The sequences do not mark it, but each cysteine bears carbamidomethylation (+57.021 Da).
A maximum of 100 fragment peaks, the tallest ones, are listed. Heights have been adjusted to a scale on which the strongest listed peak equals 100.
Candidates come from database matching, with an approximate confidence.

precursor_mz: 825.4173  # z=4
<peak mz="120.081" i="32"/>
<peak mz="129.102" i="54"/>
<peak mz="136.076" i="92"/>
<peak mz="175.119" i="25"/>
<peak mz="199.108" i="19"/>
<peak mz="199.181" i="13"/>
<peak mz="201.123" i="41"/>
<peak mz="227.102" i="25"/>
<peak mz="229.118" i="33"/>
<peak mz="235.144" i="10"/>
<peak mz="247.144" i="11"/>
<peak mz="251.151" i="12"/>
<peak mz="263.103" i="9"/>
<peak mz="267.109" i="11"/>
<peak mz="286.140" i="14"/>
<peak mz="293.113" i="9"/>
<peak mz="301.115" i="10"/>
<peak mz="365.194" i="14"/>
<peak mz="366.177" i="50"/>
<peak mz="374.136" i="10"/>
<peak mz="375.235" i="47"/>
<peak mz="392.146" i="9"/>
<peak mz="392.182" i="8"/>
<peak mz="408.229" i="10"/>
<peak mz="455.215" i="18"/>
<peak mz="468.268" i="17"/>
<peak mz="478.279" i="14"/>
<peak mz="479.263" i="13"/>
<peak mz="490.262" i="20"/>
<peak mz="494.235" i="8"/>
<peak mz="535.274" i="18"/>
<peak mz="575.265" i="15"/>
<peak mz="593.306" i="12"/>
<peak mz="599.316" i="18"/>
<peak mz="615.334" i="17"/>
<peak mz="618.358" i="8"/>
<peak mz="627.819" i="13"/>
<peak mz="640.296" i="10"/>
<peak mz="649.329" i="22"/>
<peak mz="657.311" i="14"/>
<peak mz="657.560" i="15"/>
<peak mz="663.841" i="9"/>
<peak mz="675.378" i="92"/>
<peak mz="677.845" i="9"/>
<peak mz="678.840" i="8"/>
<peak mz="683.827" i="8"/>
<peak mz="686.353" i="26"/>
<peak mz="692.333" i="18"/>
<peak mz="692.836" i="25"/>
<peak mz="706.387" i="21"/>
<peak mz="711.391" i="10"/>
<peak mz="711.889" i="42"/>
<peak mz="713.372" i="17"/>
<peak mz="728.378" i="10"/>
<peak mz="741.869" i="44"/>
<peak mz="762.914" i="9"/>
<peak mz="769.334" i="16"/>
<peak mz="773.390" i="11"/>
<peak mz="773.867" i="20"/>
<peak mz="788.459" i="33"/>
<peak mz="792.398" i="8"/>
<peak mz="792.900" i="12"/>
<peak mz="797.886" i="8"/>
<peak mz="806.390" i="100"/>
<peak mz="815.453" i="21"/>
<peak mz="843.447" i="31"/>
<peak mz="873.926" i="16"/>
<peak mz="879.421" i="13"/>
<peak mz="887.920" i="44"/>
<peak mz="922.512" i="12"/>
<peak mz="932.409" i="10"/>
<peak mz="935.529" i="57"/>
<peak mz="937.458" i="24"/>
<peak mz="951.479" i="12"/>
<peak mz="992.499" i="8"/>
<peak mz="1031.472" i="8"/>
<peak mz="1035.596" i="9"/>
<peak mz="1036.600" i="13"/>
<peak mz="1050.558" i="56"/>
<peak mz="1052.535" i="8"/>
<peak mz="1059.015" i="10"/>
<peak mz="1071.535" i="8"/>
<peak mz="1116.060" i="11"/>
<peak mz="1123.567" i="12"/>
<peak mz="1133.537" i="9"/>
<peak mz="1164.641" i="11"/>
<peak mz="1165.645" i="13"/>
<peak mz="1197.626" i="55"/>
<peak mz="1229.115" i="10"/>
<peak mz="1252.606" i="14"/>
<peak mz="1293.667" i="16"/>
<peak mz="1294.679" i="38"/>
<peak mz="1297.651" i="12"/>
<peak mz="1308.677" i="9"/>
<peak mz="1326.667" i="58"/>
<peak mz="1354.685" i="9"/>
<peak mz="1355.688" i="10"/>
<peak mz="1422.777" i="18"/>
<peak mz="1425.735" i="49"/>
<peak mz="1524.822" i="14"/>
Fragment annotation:
m/z 120.081: imm(F)
m/z 136.076: imm(Y)
m/z 175.119: y1
m/z 199.108: internal PE-CO
m/z 201.123: a2
m/z 227.102: internal PE
m/z 229.118: b2
m/z 251.151: internal HI
m/z 263.103: internal FD
m/z 267.109: internal EH
m/z 286.140: internal LDG
m/z 293.113: internal EY
m/z 301.115: internal DGQ
m/z 365.194: internal HIN
m/z 366.177: b3
m/z 374.136: internal EFD-H2O
m/z 375.235: y3
m/z 392.146: internal EFD
m/z 392.182: internal EYV
m/z 455.215: internal PELD
m/z 468.268: y8++
m/z 478.279: internal HINL
m/z 479.263: b4
m/z 490.262: y4
m/z 494.235: internal EHIN
m/z 535.274: b9++
m/z 593.306: b5
m/z 599.316: y10++
m/z 618.358: y5
m/z 640.296: internal PELDGQ
m/z 649.329: b11++
m/z 663.841: y11++
m/z 675.378: y6
m/z 677.845: b12++
m/z 706.387: b6
m/z 713.372: y12++
m/z 741.869: b13++
m/z 762.914: y13++
m/z 788.459: y7
m/z 806.390: b14++
m/z 815.453: a7
m/z 843.447: b7
m/z 887.920: b15++
m/z 935.529: y8
m/z 937.458: b16++
m/z 992.499: y17-H2O++
m/z 1050.558: y9
m/z 1059.015: y18++
m/z 1197.626: y10
m/z 1297.651: b11
m/z 1326.667: y11
m/z 1354.685: b12
m/z 1355.688: b12 iso1
m/z 1425.735: y12
Best hit: VEHINLHPELDGQEYVVEFDFLGKDSIR
Confidence in the match: 0.99
Elemental formula: C149H224N38O47
Calculated monoisotopic mass: 3297.6306 Da
Mass error: +2.9 ppm
Explained intensity: 68%
From protein: DNA topoisomerase 1 (TOP1, P11387)
Taxon: Homo sapiens
Precursor neutral mass: 3297.640 Da

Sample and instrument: The sample derives from Homo sapiens. Sample conditions: clinical group: histologically normal; time: fetal; material: ovary; extract: basic reversed-phase peptide fractionation; method: basic reversed-phase fractionation, LTQ Orbitrap Elite; fraction: 21. Digestion of the proteins employed trypsin. Fragmentation was done with HCD.